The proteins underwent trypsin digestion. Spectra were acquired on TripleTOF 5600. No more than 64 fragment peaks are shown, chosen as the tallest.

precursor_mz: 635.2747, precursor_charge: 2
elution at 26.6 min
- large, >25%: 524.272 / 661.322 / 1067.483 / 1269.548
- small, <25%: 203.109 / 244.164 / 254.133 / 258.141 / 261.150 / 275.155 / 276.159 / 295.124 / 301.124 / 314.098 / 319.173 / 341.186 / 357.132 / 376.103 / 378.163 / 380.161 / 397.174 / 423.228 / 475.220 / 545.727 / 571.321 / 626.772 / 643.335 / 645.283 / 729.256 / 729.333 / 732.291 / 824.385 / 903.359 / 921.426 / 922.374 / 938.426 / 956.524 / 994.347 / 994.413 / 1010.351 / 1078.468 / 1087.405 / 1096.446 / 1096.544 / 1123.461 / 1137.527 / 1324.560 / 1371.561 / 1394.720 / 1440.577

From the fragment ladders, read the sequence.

Precursor at m/z 635.2747 and 2+, hence neutral mass 1268.535 Da.

y ions: C-terminus first, starting mass water plus a proton (19.018):
y2 276.159: +257.141 = a gap consistent with E + K, or R + T
y3 423.228: +147.069 = F
y4 524.272: +101.044 = T
y5 661.322: +137.050 = H
y6 824.385: +163.063 = Y
y7 938.426: +114.041 = N
y8 1067.483: +129.057 = E
From the end of the y ladder to the whole peptide (MH+): 202.06 = a gap consistent with A + M, or D + S

Together the steps give [202.06]ENYHTF[257.141], with each open stretch written as its mass.

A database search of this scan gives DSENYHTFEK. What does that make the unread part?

202.06 = DS (calculated 202.059)
257.141 = EK (calculated 257.138)
Total: 1268.531 Da calculated, 1268.535 Da from the precursor.

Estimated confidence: firm
Identified fragments: y2-H2O (258.141), y2 (276.159), b3-H2O (314.098), y3 (423.228), y4 (524.272), prec-NH3++ (626.772), y5 (661.322), b6-NH3 (729.256), y6 (824.385), y7-NH3 (921.426), y7 (938.426), y8 (1067.483)